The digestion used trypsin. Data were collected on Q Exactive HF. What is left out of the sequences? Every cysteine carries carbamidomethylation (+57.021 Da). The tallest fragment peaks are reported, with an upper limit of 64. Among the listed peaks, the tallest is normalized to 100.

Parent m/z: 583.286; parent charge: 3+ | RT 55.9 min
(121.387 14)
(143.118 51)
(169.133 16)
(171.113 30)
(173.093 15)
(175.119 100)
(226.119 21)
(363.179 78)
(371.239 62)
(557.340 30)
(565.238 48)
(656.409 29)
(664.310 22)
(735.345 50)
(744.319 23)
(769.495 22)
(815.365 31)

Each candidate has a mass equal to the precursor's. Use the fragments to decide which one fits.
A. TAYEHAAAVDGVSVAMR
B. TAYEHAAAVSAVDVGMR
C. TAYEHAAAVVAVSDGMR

Chosen: C (TAYEHAAAVVAVSDGMR).

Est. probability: 99%
Peak assignments: 143.118 -> internal AV-CO, 171.113 -> internal AV, 173.093 -> b2, 175.119 -> y1, 363.179 -> y3, 565.238 -> y5, 664.310 -> y6, 735.345 -> y7, 815.365 -> b8